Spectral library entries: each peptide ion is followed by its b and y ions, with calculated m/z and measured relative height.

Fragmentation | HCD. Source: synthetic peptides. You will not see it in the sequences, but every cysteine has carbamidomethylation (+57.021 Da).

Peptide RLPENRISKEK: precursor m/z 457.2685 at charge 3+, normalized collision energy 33
147.113	41	y1+
270.192	18	b2+
276.155	7	y2+
383.720	20	b6++
437.759	22	y7++
440.262	8	b7++
483.778	14	b8++
491.282	5	y4+
496.288	42	b4+
547.825	100	b9++
550.807	6	y9++
612.346	77	b10++

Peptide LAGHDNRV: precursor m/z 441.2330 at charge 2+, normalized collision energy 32
185.128	23	b2+
242.150	4	b3+
274.187	2	y2+
320.662	97	y5++
349.172	95	y6++
379.209	4	b4+
382.694	6	b7++
384.691	100	y7++
388.230	68	y3+
494.236	8	b5+
503.257	80	y4+
640.316	20	y5+
697.338	96	y6+
768.375	52	y7+

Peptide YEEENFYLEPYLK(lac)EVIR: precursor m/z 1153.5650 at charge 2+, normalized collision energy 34
175.119	10	y1+
288.203	3	y2+
293.113	19	b2+
387.271	7	y3+
422.156	10	b3+
516.314	6	y4+
545.319	1	y8++
551.198	5	b4+
665.241	3	b5+
716.430	7	y5+
812.310	5	b6+
829.514	6	y6+
975.373	1	b7+
992.578	3	y7+
1088.457	1	b8+
1089.630	100	y8+
1217.500	1	b9+
1218.673	40	y9+
1331.757	40	y10+
1494.820	39	y11+
1641.889	10	y12+
1755.932	6	y13+
1884.974	1	y14+

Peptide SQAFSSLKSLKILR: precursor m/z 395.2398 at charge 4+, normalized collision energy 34
175.119	42	y1+
201.147	4	y3++
216.098	37	b2+
265.195	4	y4++
287.135	7	b3+
288.203	49	y2+
321.737	1	y5++
324.231	1	y8+++
353.241	2	y9+++
365.253	10	y6++
382.252	9	y10+++
401.287	61	y3+
429.300	39	y7++
431.275	8	y11+++
485.842	22	y8++
572.874	100	y10++
642.466	20	y5+
646.408	16	y11++
681.927	1	y12++
729.498	78	y6+
857.593	26	y7+
970.677	5	y8+
1057.709	2	y9+

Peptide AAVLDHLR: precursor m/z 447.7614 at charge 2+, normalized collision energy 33
143.081	29	b2+
175.119	28	y1+
242.150	19	b3+
270.648	6	y4++
288.203	11	y2+
327.190	27	y5++
376.724	16	y6++
412.243	4	y7++
425.262	88	y3+
540.289	65	y4+
607.320	2	b6+
653.373	100	y5+
752.441	42	y6+
823.478	7	y7+

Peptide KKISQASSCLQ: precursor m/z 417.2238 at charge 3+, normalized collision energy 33
129.102	40	b2++
147.076	100	y1+
257.197	4	b2+
260.160	6	y2+
328.708	2	b6++
370.281	3	b3+
372.224	7	b7++
415.740	12	b8++
495.755	9	b9++
585.372	3	b5+
656.409	7	b6+
743.441	6	b7+
830.473	8	b8+
990.504	9	b9+